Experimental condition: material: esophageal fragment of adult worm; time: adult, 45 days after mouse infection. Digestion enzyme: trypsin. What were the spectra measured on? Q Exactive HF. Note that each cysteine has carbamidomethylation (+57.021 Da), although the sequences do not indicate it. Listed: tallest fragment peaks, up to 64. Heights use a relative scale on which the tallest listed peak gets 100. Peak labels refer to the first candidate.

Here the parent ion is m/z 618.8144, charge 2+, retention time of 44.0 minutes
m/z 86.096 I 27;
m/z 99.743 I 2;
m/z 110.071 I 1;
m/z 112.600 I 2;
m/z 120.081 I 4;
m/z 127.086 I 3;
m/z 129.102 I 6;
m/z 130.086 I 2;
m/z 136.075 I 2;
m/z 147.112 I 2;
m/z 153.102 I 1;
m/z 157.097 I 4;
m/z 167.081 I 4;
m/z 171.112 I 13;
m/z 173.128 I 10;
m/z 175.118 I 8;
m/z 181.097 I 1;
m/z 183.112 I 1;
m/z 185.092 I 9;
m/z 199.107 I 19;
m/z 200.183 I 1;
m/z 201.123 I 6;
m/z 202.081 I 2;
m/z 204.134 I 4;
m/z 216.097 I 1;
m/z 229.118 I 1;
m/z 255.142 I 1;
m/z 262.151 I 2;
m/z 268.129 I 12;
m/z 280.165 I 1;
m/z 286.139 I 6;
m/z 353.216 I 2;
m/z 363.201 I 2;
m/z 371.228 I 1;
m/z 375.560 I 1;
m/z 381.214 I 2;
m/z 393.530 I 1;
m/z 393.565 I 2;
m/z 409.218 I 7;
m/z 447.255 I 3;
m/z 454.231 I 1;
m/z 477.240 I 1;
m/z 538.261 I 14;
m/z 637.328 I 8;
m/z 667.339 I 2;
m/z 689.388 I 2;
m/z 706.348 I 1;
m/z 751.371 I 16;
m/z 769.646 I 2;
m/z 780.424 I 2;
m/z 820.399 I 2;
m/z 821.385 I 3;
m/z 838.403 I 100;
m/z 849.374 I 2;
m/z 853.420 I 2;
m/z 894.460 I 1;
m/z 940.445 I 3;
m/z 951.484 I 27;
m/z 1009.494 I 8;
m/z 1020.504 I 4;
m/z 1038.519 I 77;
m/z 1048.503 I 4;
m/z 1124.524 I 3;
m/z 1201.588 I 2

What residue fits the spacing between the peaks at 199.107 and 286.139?
The interval measures 87.032 and matches serine (S), residue mass 87.032.

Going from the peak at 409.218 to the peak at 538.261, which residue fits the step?
A gap of 129.043 fits glutamate (E), residue mass 129.043.

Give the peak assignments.
838.403 (y7) | 1038.519 (y9) | 951.484 (y8) | 86.096 (Imm-L/I) | 199.107 (b2) | 751.371 (y6) | 538.261 (y4) | 171.112 (a2) | 268.129 (b3-H2O) | 173.128 (internal SI-CO) | 185.092 (internal PS) | 637.328 (y5) | 175.118 (y1) | 409.218 (y3) | 286.139 (b3) | 201.123 (internal SI) | 1020.504 (y9-H2O) | 157.097 (internal PS-CO) | 120.081 (Imm-F) | 167.081 (internal PS-H2O) | 202.081 (internal SN) | 381.214 (b4-H2O) | 820.399 (y7-H2O) | 262.151 (y2) | 229.118 (internal VE) | 181.097 (b2-H2O) | 183.112 (internal SI-H2O)

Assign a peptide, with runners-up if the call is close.
TPSISNVEFSR [99%]

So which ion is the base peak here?
The ion y7 gives the peak at m/z 838.403; it corresponds to the last 7 residues (SNVEFSR), charge 1+.

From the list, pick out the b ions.
b2 and b3.